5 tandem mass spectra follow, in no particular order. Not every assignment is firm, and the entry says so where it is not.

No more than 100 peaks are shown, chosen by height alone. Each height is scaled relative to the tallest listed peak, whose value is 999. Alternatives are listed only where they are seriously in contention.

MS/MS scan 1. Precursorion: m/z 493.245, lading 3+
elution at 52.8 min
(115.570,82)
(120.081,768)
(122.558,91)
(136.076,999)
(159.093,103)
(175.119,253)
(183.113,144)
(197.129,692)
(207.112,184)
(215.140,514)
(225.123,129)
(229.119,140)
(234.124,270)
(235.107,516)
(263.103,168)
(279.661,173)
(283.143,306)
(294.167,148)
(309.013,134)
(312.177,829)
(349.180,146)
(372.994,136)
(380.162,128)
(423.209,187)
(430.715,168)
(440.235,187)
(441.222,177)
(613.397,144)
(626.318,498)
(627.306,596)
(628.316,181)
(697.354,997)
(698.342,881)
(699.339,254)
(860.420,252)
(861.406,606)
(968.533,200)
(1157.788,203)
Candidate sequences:
1) ELLN[Deamidated]FYAWQHR	very high, 98%
Identified fragments: 175.119 y1, 312.177 y2, 440.235 y3, 626.318 y4, 697.354 y5, 349.180 y5(2+), 860.420 y6, 430.715 y6(2+), 294.167 y2-H2O, 423.209 y3-NH3, 225.123 b2-H2O, 215.140 a2, 207.112 internal YA-CO, 229.119 internal LN[Deamidated], 235.107 internal YA, 263.103 internal N[Deamidated]F, 120.081 F immonium, 136.076 Y immonium, 159.093 W immonium

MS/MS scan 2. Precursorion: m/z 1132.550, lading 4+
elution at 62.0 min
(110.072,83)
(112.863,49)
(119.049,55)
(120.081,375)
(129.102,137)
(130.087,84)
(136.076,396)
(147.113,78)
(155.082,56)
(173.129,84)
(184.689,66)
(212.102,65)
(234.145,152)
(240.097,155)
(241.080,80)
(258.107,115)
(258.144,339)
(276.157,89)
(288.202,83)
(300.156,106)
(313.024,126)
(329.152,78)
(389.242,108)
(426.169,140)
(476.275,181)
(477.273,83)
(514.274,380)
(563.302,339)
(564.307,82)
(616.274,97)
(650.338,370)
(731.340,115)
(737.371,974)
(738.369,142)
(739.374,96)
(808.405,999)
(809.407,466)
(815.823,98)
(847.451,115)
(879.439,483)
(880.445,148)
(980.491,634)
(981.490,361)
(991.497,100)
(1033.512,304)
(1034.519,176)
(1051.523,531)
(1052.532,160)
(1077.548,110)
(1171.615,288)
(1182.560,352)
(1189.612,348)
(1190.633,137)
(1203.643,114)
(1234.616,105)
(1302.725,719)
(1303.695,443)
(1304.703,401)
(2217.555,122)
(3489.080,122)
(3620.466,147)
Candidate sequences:
1) FTTMAEREIVRDIKEKLC[Carbamidomethyl]YVALDFEQEMAMAASSSSLEK	low, 60%
2) anything else	low, 40%
Identified fragments: 147.113 y1, 276.157 y2, 389.242 y3, 476.275 y4, 563.302 y5, 650.338 y6, 737.371 y7, 808.405 y8, 879.439 y9, 129.102 y1-H2O, 130.087 y1-NH3, 258.144 y2-H2O, 240.097 internal EQ-H2O, 258.107 internal EQ, 300.156 internal ALD, 120.081 F immonium, 136.076 Y immonium, 564.307 y5 M+1, 738.369 y7 M+1, 739.374 y7 M+2, 809.407 y8 M+1, 880.445 y9 M+1

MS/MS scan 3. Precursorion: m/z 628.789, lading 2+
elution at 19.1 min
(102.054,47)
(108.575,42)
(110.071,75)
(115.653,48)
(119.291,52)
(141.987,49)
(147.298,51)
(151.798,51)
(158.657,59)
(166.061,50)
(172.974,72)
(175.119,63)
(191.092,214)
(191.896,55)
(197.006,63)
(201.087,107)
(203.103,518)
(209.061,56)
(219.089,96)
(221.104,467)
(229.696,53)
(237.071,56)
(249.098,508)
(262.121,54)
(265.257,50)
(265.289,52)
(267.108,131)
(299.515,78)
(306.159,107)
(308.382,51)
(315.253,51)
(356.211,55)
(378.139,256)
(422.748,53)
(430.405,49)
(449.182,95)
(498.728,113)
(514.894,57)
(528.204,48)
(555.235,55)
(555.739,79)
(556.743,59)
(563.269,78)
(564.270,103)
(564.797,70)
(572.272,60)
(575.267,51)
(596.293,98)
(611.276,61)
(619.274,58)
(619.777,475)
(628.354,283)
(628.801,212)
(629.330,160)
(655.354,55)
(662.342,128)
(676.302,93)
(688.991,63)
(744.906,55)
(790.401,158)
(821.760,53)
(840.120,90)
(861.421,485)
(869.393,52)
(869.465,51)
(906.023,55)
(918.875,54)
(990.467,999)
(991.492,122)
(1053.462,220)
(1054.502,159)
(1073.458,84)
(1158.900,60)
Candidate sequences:
1) [Acetyl]-SHEAQVQEMR	very high, 99%
Identified fragments: 175.119 y1, 306.159 y2, 563.269 y4, 662.342 y5, 790.401 y6, 861.421 y7, 990.467 y8, 564.270 y9(2+), 267.108 b2, 249.098 b2-H2O, 378.139 b3-H2O, 449.182 b4-H2O, 676.302 b6-H2O, 102.054 a1, 619.777 precursor-H2O(2+), 201.087 internal EA, 110.071 H immonium

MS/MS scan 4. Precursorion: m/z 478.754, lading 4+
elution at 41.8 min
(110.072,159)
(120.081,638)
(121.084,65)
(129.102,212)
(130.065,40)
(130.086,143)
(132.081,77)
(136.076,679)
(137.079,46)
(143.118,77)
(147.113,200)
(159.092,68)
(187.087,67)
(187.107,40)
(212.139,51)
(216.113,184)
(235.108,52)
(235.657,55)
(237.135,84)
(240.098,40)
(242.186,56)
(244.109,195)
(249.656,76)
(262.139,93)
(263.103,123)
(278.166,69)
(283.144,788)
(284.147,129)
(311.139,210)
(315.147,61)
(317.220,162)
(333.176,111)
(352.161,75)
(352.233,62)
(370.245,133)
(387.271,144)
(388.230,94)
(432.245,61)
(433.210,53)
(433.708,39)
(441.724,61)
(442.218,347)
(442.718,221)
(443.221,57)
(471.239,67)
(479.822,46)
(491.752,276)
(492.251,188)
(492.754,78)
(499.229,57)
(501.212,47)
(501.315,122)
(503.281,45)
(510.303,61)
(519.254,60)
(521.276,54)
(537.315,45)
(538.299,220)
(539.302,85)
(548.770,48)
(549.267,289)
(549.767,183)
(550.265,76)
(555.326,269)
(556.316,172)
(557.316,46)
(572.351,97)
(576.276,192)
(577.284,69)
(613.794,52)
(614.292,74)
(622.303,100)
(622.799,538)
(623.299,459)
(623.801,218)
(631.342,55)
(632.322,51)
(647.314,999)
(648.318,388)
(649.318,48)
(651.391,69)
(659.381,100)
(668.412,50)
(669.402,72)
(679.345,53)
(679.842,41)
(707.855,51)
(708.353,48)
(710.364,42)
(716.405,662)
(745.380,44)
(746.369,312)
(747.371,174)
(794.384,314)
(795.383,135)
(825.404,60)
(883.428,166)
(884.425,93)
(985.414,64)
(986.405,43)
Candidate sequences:
1) KIQQGLFDVHNEAN[Deamidated]GIK	very high, 99%
Identified fragments: 147.113 y1, 317.220 y3, 432.245 y4, 503.281 y5, 632.322 y6, 746.369 y7, 883.428 y8, 442.218 y8(2+), 491.752 y9(2+), 549.267 y10(2+), 622.799 y11(2+), 679.345 y12(2+), 707.855 y13(2+), 242.186 b2, 370.245 b3, 249.656 b4(2+), 555.326 b5, 278.166 b5(2+), 668.412 b6, 129.102 y1-H2O, 130.086 y1-NH3, 433.210 y8-H2O(2+), 613.794 y11-H2O(2+), 614.292 y11-NH3(2+), 352.233 b3-H2O, 537.315 b5-H2O, 538.299 b5-NH3, 651.391 b6-NH3, 352.161 internal DVH, 499.229 internal FDVH, 110.072 H immonium, 120.081 F immonium, 121.084 F immonium M+1, 433.708 y8-H2O(2+) M+1, 442.718 y8(2+) M+1, 443.221 y8(2+) M+2, 492.251 y9(2+) M+1, 492.754 y9(2+) M+2, 539.302 b5-NH3 M+1, 549.767 y10(2+) M+1, 550.265 y10(2+) M+2, 623.299 y11(2+) M+1, 623.801 y11(2+) M+2, 679.842 y12(2+) M+1, 708.353 y13(2+) M+1, 747.371 y7 M+1, 884.425 y8 M+1

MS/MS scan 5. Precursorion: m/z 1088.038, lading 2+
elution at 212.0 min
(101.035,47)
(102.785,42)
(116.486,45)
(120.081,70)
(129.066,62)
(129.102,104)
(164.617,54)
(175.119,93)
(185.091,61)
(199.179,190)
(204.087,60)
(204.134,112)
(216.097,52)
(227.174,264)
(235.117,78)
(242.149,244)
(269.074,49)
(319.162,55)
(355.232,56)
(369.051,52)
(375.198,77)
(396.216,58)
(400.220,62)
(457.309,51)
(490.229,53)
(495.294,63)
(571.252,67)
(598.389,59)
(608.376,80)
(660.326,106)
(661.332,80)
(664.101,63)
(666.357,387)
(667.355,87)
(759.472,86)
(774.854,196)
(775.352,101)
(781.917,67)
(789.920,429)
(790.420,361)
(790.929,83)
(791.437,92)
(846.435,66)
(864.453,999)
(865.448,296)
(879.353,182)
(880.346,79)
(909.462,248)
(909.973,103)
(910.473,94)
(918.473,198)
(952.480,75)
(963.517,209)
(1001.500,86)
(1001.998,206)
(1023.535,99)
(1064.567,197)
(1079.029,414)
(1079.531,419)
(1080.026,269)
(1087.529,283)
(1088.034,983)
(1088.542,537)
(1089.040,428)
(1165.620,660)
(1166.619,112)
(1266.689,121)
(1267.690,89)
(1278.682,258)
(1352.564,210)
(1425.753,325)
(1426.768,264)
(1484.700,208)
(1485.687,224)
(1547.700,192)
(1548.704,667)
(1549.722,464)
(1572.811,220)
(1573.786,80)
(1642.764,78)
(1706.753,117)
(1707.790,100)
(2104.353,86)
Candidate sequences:
1) NTN[Deamidated]GSQFFITTVPTPHLDGK	high, 85%
2) NTNGSQ[Deamidated]FFITTVPTPHLDGK	very low, 10%
Identified fragments (best match): 204.134 y2, 319.162 y3, 666.357 y6, 864.453 y8, 963.517 y9, 1064.567 y10, 1165.620 y11, 1278.682 y12, 1425.753 y13, 1572.811 y14, 216.097 b2, 129.102 y1-H2O, 846.435 y8-H2O, 879.353 b8-H2O, 1079.029 precursor-H2O(2+), 1088.034 precursor(2+), 235.117 internal PH, 120.081 F immonium, 667.355 y6 M+1, 1079.531 precursor-H2O(2+) M+1, 1080.026 precursor-H2O(2+) M+2, 1088.542 precursor(2+) M+1, 1089.040 precursor(2+) M+2, 1166.619 y11 M+1, 1426.768 y13 M+1

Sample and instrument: Derived from Homo sapiens. The proteins underwent trypsin digestion. These are HCD spectra.